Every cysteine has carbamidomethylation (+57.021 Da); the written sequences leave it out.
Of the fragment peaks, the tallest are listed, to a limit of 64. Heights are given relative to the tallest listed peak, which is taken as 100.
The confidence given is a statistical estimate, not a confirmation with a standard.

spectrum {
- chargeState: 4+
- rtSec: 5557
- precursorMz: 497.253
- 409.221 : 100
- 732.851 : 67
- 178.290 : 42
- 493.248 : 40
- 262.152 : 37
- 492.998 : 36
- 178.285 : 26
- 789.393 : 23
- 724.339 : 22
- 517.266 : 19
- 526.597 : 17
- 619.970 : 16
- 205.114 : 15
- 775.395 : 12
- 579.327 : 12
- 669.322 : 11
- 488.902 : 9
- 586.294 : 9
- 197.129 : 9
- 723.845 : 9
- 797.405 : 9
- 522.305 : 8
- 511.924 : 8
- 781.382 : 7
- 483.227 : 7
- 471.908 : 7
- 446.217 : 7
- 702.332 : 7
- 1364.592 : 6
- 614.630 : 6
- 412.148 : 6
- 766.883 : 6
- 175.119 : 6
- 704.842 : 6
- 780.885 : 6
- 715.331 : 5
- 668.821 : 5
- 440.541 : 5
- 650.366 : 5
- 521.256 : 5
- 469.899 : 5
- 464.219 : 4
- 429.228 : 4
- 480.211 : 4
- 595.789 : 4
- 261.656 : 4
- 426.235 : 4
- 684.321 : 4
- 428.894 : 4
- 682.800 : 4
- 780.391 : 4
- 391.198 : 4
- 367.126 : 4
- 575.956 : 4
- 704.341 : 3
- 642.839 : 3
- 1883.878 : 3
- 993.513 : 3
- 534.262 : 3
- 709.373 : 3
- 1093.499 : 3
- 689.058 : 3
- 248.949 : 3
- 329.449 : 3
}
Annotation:
175.119,y1 +R
409.221,y3 +AY
205.114,y3++
522.305,y4 +L
261.656,y4++
492.998,precursor-NH3++++
493.248,precursor-NH3++++ M+1
Possible identities:
1. LAVGLYDGM[+15.9949]NLDWLAYR (0.60)
Measured neutral mass: 1984.983 Da

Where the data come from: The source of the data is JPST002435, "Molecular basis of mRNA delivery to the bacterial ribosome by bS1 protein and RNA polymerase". The sample material stems from Escherichia coli. Recorded for this sample: fraction: peptide SEC fraction 8. Proteins were subjected to digestion with trypsin. Instrument used: Orbitrap Fusion Lumos. Fragmentation used: HCD.